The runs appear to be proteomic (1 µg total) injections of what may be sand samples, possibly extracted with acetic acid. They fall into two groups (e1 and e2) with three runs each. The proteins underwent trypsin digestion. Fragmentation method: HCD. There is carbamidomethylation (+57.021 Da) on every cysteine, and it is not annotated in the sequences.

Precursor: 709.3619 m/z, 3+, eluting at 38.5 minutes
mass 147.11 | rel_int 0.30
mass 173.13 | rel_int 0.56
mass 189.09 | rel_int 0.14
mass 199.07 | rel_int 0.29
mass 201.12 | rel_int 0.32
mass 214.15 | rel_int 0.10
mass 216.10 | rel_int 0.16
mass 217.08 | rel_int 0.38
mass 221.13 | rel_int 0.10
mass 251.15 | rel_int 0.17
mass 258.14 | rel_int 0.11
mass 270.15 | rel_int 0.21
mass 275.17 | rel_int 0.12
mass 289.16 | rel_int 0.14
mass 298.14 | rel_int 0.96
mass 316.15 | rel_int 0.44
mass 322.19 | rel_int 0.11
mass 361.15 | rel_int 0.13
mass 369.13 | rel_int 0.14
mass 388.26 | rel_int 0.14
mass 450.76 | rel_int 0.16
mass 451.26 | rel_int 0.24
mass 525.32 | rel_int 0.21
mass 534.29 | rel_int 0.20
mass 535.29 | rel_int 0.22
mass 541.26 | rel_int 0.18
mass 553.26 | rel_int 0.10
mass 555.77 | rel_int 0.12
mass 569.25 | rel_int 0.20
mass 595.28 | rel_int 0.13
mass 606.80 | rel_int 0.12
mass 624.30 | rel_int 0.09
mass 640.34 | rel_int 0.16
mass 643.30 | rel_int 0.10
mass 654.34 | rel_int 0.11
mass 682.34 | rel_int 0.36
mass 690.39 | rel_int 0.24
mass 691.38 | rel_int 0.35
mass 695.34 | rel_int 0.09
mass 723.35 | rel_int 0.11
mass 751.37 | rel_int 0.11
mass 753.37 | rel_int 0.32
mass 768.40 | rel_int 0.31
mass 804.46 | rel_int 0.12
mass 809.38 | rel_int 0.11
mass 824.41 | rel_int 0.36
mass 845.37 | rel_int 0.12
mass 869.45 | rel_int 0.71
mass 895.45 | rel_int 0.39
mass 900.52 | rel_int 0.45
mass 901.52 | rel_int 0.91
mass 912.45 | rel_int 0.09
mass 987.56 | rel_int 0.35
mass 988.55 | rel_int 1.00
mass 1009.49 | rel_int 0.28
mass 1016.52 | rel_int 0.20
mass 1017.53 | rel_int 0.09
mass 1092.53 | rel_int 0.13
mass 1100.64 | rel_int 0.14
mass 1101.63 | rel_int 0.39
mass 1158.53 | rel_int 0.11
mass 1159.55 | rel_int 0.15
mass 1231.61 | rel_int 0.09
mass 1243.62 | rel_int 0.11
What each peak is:
147.11,y(1) +K
275.17,y(2) +Q
388.26,y(3) +L
525.32,y(4) +H
640.34,y(5) +D
768.40,y(6) +Q
869.45,y(7) +T
1016.52,y(8) +F
1231.61,y(10) +NT
201.12,b(2) +SL
361.15,b(3) +C
569.25,b(5) +AH
682.34,b(6) +L
753.37,b(7) +A
824.41,b(8) +A
895.45,b(9) +A
1009.49,b(10) +N
555.77,b(11)++ +T
258.14,y(2)-NH3
751.37,y(6)-NH3
1092.53,b(11)-H2O
173.13,a(2)
541.26,a(5)
654.34,a(6)
322.19,internal-AHL
369.13,internal-CAH
Candidate: SLCAHLAAANTFTQDHLQK
How sure: strong
Elemental formula: C91H144N28O29S; Calculated monoisotopic mass: 2125.0375 Da; Bonds covered: 16 of 18; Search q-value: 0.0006; Measured neutral mass: 2125.064 Da; Residues whose order the peaks leave open: S1-L2, A4-H5